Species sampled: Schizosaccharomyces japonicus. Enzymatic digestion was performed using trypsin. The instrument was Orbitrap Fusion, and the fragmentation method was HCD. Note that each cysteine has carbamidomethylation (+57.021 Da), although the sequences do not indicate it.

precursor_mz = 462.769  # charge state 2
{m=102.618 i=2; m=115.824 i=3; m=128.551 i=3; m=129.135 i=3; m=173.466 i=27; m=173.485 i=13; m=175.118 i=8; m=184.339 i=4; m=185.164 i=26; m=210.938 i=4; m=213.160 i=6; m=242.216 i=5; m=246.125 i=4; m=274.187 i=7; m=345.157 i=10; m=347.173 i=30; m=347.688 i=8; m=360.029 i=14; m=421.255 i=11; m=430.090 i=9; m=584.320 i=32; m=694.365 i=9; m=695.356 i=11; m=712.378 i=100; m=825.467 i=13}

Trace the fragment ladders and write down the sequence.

The neutral mass of the precursor (m/z 462.769, 2+) is 923.523 Da.

Stepping through the y ions from the C-terminus, beginning from water plus a proton (19.018):
y1 175.118: +156.100 = R
y2 274.187: +99.069 = V
y3 421.255: +147.068 = F
y4 584.320: +163.065 = Y
y5 712.378: +128.058 = Q
y6 825.467: +113.089 = L/I
Delta mass, final y ion to intact peptide (MH+): 99.06 = V

Match = VIQYFVR, mass (calc.) = 923.523 Da. Telling L from I takes more than these masses.

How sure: 0.99
Annotation: y1 175.118; a2 185.164; b2 213.160; y2 274.187; y3 421.255; y4 584.320; y5-NH3 695.356; y5 712.378; y6 825.467